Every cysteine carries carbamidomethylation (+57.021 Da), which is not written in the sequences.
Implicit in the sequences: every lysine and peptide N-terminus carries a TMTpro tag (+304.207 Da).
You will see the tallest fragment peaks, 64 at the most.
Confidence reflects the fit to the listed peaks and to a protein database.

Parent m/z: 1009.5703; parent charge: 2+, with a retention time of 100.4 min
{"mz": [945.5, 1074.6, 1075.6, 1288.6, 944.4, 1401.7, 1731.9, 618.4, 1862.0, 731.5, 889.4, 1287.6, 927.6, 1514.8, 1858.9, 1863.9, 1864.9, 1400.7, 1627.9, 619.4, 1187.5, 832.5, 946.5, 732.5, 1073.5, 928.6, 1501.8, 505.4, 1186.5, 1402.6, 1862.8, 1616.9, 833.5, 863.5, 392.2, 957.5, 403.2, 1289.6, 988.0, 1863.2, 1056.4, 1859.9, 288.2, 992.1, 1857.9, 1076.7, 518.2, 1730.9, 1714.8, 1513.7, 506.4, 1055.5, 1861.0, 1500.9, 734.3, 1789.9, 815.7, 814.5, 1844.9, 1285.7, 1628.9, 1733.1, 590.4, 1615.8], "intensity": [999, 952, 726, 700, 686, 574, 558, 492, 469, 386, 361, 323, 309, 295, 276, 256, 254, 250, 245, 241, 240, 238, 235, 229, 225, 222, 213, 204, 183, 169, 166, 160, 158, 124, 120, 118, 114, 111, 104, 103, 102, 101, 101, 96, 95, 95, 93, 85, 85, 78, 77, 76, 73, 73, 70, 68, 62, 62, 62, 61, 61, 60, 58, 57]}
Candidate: SLLLTLEPLTDDDLR 99%
Mods: only the fixed ones | Formula: C83[13C]7H153N19[15N]2O30 | Calculated monoisotopic mass: 2017.1268 Da | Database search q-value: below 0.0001 | Protein: Replication-associated recombination protein A (KY5_1289c, A0A291Q480) | Protein's organism: Streptomyces formicae | Order taken from the database: P8-L9, T10-D11, L14-R15
Fragment matches: 288.2 -> y2, 403.2 -> y3, 518.2 -> y4, 734.3 -> y6, 944.4 -> y8, 1073.5 -> y9, 1186.5 -> y10, 1287.6 -> y11, 1400.7 -> y12, 1513.7 -> y13, 392.2 -> b1, 505.4 -> b2, 618.4 -> b3, 731.5 -> b4, 832.5 -> b5, 945.5 -> b6, 1074.6 -> b7, 1500.9 -> b11, 1615.8 -> b12, 1730.9 -> b13, 1055.5 -> y9-H2O, 1056.4 -> y9-NH3, 814.5 -> b5-H2O, 927.6 -> b6-H2O, 590.4 -> a3, 506.4 -> b2 iso1, 619.4 -> b3 iso1, 732.5 -> b4 iso1, 833.5 -> b5 iso1, 928.6 -> b6-H2O iso1, 946.5 -> b6 iso1, 1075.6 -> b7 iso1

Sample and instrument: The sample was prepared from Streptomyces formicae. The sample: material: whole-cell biomass; medium: SFM agar; time: 5 days growth. The peptides come from proteins digested with trypsin. MS2 spectra: CID, acquired on Orbitrap Eclipse. Fragment m/z values are accurate only to about 0.5.